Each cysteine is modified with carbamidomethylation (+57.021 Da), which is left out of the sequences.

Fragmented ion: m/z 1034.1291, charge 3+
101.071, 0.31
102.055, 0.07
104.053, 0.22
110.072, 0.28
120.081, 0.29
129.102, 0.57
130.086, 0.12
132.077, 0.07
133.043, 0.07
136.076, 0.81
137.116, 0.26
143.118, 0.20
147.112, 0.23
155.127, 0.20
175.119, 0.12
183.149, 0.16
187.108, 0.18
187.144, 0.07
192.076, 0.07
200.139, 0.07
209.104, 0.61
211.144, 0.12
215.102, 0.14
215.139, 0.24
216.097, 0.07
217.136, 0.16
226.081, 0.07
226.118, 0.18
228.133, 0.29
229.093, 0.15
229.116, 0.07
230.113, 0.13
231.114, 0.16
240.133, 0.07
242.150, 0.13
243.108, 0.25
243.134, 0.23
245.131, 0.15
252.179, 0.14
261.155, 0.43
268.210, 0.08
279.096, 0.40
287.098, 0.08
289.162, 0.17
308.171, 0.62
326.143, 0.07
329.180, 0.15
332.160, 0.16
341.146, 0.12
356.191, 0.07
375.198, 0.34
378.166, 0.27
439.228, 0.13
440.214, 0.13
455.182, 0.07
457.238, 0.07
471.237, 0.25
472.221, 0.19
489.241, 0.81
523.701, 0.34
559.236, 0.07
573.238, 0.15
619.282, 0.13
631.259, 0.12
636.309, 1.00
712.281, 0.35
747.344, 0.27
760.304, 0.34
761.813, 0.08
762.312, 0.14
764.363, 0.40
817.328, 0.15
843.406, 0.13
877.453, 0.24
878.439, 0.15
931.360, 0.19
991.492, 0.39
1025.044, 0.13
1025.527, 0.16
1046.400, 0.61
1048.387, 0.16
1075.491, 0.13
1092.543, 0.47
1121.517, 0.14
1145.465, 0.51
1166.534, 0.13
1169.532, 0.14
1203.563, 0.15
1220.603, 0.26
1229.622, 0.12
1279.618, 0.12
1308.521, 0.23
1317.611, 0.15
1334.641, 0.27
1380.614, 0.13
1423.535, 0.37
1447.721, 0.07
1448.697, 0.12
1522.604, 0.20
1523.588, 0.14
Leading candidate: AHVYCEGNDVYDVMLNQTNLQFNNNK
Posterior probability: 0.90
Modifications: only the fixed ones
Molecular formula: C132H198N38O45S2
Calculated mass: 3099.3815 Da
Cleavages seen: 24 of 25
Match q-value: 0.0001
Protein: Poly [ADP-ribose] polymerase 2 (PARP2, Q9UGN5)
Neutral mass: 3099.365 Da
Residues whose order the peaks leave open: A1-H2
Ion assignments:
y1 147.112
y2 261.155
y3 375.198
y4 489.241
y5 636.309
y6 764.363
y7 877.453
y7^2 439.228
y8 991.492
y9 1092.543
y10 1220.603
y11 1334.641
y12 1447.721
b2 209.104
b3 308.171
b4 471.237
b5 631.259
b6 760.304
b7 817.328
b8 931.360
b9 1046.400
b9^2 523.701
b10 1145.465
b10^2 573.238
b11 1308.521
b12^2 712.281
b13^2 761.813
y1-18 129.102
y1-17 130.086
y5-17 619.282
y6-17 747.344
y10-17 1203.563
y11-17 1317.611
int DV-28 187.108
int LN-28 200.139
int DV 215.102
int TN 216.097
int ML-28 217.136
int LN 228.133
int NN 229.093
int QT 230.113
int VM 231.114
int LQ 242.150
int NQ 243.108
int ML 245.131
int YD 279.096
int GND 287.098
int TNL 329.180
int LNQ 356.191
int DVY 378.166
int LNQT 457.238
imm(Q) 101.071
imm(E) 102.055
imm(M) 104.053
imm(H) 110.072
imm(F) 120.081
imm(C(cam)) 133.043
imm(Y) 136.076

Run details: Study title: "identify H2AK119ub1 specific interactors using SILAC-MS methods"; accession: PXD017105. This sample is of Homo sapiens origin. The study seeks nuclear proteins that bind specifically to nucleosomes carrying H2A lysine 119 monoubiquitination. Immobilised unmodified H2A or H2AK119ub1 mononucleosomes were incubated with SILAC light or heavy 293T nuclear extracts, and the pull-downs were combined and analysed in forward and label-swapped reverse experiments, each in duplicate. Sample conditions: strain: HEK293T; material: nuclear extract pull-down; extract: mononucleosome pull-down, in-gel digest; bait: H2AK119ub1 mononucleosome and unmodified H2A mononucleosome mixed. Peptides were generated by digestion with trypsin. Spectra from Q Exactive, fragmentation method HCD.